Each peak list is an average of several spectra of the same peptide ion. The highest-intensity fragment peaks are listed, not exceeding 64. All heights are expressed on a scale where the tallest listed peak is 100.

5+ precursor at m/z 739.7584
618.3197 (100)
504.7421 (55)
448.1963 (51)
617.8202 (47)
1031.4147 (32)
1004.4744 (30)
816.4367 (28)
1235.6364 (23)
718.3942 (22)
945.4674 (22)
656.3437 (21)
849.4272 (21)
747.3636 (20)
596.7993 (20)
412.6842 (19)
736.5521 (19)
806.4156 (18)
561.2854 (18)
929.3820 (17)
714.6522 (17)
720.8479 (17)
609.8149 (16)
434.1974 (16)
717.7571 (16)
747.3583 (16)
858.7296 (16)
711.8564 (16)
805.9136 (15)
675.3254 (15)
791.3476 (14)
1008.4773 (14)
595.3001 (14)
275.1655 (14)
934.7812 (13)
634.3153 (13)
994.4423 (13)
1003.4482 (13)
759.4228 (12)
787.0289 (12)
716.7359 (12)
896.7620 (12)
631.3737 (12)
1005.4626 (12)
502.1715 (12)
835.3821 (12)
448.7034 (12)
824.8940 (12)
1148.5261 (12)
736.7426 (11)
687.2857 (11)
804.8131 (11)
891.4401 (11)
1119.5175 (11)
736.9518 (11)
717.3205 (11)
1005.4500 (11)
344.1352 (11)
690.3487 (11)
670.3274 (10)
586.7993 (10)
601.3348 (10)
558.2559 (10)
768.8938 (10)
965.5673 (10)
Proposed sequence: DGQTREHALLAFTLGVKQMIC(cam)C(cam)C(cam)NKMDATTPK
Confidence in the match: fairly confident
Mods: carbamidomethylation on C21, carbamidomethylation on C22 and carbamidomethylation on C23
Elemental formula: C154H256N46O49S5
Bonds covered: 15 of 31
Species: Zea mays
Assignments:
618.3197 (100) (n/a)
504.7421 (55) (b9++)
448.1963 (51) (b8++)
617.8202 (47) (n/a)
1031.4147 (32) (n/a)
1004.4744 (30) (n/a)
816.4367 (28) (n/a)
1235.6364 (23) (n/a)
718.3942 (22) (n/a)
945.4674 (22) (n/a)
656.3437 (21) (n/a)
849.4272 (21) (n/a)
747.3636 (20) (n/a)
596.7993 (20) (b11++)
412.6842 (19) (b7++)
736.5521 (19) (n/a)
806.4156 (18) (b15++ M+1)
561.2854 (18) (b10++)
929.3820 (17) (y15++)
714.6522 (17) (y18+++)
720.8479 (17) (b13++)
609.8149 (16) (n/a)
434.1974 (16) (n/a)
717.7571 (16) (n/a)
747.3583 (16) (n/a)
858.7296 (16) (y22+++)
711.8564 (16) (b13-H2O++)
805.9136 (15) (b15++)
675.3254 (15) (n/a)
791.3476 (14) (y13-NH3++)
1008.4773 (14) (b9)
595.3001 (14) (n/a)
275.1655 (14) (n/a)
934.7812 (13) (n/a)
634.3153 (13) (n/a)
994.4423 (13) (n/a)
1003.4482 (13) (y26+++)
759.4228 (12) (n/a)
787.0289 (12) (n/a)
716.7359 (12) (y31^5)
896.7620 (12) (n/a)
631.3737 (12) (n/a)
1005.4626 (12) (y9)
502.1715 (12) (n/a)
835.3821 (12) (n/a)
448.7034 (12) (b8++ M+1)
824.8940 (12) (n/a)
1148.5261 (12) (y10-NH3)
736.7426 (11) (n/a)
687.2857 (11) (b6)
804.8131 (11) (n/a)
891.4401 (11) (y8)
1119.5175 (11) (y19-NH3++)
736.9518 (11) (n/a)
717.3205 (11) (n/a)
1005.4500 (11) (n/a)
344.1352 (11) (n/a)
690.3487 (11) (n/a)
670.3274 (10) (b12++)
586.7993 (10) (n/a)
601.3348 (10) (n/a)
558.2559 (10) (b5)
768.8938 (10) (b14-NH3++)
965.5673 (10) (n/a)

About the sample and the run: Derived from Zea mays. Fragmentation by CID.